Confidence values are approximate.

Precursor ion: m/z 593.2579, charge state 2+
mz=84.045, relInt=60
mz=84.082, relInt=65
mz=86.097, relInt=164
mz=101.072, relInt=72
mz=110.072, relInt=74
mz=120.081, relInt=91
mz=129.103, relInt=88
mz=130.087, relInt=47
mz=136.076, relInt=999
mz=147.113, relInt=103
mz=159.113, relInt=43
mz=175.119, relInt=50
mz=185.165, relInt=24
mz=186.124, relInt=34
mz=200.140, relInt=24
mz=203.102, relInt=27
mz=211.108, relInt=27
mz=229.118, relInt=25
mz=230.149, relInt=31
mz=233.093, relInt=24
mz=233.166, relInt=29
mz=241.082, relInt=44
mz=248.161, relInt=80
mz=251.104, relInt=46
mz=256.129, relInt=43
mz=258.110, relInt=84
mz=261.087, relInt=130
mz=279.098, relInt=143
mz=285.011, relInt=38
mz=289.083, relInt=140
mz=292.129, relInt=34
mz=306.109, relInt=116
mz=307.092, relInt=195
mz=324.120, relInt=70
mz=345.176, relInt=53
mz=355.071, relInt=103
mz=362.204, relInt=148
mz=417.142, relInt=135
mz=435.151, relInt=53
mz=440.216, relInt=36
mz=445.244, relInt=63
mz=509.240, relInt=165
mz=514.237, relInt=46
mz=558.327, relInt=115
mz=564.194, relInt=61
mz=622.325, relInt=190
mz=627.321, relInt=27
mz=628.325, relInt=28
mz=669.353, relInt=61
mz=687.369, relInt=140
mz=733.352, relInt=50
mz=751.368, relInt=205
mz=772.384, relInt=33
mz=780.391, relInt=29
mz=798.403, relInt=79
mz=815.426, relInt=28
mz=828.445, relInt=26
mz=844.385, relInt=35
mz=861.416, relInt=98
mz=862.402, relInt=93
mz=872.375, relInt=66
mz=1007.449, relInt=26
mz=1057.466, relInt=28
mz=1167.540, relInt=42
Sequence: [Formyl]-DYQELM[Oxidation]NTK
Est. probability: 85%
Precursor mass error: -0.6 ppm | Species: Homo sapiens | Precursor neutral mass: 1184.501 Da | Order not shown by the fragments: D1-Y2
Interpreted peaks: 84.045 (imm. E-H2O) | 84.082 (imm. K-NH3) | 86.097 (imm. L/I) | 101.072 (imm. Q) | 129.103 (y_1-H2O) | 130.087 (y_1-NH3) | 136.076 (imm. Y) | 147.113 (y_1) | 230.149 (y_2-H2O) | 248.161 (y_2) | 258.110 (int(QE)) | 279.098 (a_2) | 289.083 (b_2-H2O) | 292.129 (int(YQ)) | 307.092 (b_2) | 345.176 (y_3-NH3) | 362.204 (y_3) | 417.142 (b_3-H2O) | 435.151 (b_3) | 440.216 (y_7^2) | 445.244 (y_4-CH4SO) | 509.240 (y_4) | 558.327 (y_5-CH4SO) | 564.194 (b_4) | 622.325 (y_5) | 687.369 (y_6-CH4SO) | 733.352 (y_6-H2O) | 751.368 (y_6) | 815.426 (y_7-CH4SO) | 861.416 (y_7-H2O) | 862.402 (y_7-NH3)

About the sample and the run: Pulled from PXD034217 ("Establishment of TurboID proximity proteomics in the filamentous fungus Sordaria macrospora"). The sample material stems from Sordaria macrospora. Conditions of this sample: material: mycelium; medium: Sordaria Westergaard's medium with 50 nM biotin and 40 mg/L arginine; time: 4 days growth; treatment: biotin boost 10 µM, 30 min; extract: biotin affinity purification (Strep-Tactin). The proteins were cleaved with trypsin. Acquisition instrument: Q Exactive HF. These are deconvoluted peaks, so an ion of higher charge, the precursor included, can appear at its 1+ m/z.